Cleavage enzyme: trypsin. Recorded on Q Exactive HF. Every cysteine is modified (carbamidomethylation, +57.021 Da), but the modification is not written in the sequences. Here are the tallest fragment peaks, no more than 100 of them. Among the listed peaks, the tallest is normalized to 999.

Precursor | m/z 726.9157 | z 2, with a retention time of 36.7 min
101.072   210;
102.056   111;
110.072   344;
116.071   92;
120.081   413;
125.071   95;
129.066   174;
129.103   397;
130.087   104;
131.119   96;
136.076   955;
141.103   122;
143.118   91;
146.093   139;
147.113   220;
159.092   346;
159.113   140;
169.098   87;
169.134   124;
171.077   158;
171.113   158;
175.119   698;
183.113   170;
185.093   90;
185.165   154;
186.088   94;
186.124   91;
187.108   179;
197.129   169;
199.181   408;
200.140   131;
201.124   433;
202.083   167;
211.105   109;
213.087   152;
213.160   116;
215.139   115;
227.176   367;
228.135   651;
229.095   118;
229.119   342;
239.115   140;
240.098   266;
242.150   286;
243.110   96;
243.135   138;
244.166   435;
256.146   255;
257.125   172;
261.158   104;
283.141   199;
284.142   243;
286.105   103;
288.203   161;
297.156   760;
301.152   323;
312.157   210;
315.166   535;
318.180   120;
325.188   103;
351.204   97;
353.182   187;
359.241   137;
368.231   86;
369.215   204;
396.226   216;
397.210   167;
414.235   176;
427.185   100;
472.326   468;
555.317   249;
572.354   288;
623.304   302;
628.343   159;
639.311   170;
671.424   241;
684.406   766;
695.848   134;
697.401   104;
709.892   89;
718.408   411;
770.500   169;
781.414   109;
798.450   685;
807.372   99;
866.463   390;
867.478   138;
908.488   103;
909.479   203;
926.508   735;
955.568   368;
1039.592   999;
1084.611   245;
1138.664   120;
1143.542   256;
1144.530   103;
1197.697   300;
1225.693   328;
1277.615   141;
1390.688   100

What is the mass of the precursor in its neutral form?
1451.817 Da = 2 × (m/z − 1.00728).

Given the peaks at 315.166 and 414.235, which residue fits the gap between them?
The spacing comes out at 99.069. That corresponds to valine (V), residue mass 99.068.

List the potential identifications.
1. INSVLQNPDLALR [very high, 99%]

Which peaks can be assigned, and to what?
101.072,Q immonium
175.119,y1
200.140,a2
228.135,b2
283.141,internal NSV-H2O
288.203,y2
297.156,b3-H2O
301.152,internal NSV
315.166,b3
359.241,y3
396.226,b4-H2O
397.210,b4-NH3
414.235,b4
472.326,y4
684.406,y6
798.450,y7
908.488,y8-H2O
909.479,y8-NH3
926.508,y8
1039.592,y9
1138.664,y10
1225.693,y11